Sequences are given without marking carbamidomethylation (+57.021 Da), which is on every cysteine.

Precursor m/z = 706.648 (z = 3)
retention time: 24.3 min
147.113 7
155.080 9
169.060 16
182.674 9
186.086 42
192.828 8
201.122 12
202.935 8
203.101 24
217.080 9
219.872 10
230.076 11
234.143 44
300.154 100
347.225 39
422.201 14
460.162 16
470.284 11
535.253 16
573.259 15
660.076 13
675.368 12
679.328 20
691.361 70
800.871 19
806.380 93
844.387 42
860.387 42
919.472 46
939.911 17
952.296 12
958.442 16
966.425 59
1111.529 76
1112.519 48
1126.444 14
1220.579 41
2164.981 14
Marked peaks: 147.113: y1 | 169.060: b2-NH3 | 186.086: b2 | 201.122: internal LS | 217.080: internal ES | 230.076: internal ND | 234.143: y2 | 347.225: y3 | 460.162: internal ESNE | 679.328: y12++ | 691.361: y6 | 800.871: y14++ | 806.380: y7 | 844.387: y15++ | 919.472: y8 | 966.425: y17++ | 1220.579: y11
Possible identities:
  ANDESNEHSDVIDSQELSK picked at isotope +1, high, 90%
Modified residues: none
Elemental formula: C84H133N25O39
Monoisotopic mass: 2115.9192 Da
Source protein: Osteopontin (SPP1, P10451)
Location: 250-268
Species: Homo sapiens
Measured neutral mass: 2116.922 Da (M+1 peak)

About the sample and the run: Sample species: Homo sapiens. Recorded for this sample: material: urine; method: MStern blot, Q Exactive, 75 min gradient, DDA. Peptides were generated by digestion with trypsin. Peptides were fragmented with HCD.